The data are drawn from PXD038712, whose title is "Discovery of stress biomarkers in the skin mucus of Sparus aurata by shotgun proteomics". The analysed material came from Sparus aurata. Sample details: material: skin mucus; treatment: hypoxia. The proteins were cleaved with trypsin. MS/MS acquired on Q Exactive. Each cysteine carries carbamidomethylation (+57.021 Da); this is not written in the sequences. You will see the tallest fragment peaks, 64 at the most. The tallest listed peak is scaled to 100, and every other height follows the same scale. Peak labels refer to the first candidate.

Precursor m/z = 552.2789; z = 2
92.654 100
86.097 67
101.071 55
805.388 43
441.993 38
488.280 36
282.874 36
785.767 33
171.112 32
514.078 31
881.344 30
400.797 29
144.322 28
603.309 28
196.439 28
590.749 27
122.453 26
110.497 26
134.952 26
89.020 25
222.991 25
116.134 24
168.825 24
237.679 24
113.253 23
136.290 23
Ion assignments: 488.280 [y4] | 603.309 [y5 +D] | 805.388 [y7 +AM] | 171.112 [b2 +LG] | 86.097 [immonium L/I] | 101.071 [immonium Q]
Possible peptides: {"LGQAMDAELR": 0.90}
Modifications: none | Molecular formula: C45H78N14O16S | Error: -0.8 ppm | Intensity explained: 29% | Cleavages seen: 4 of 9 | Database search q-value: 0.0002 | Neutral mass: 1102.543 Da | Residues whose order the peaks leave open: L1-G2, A4-M5, A7-R10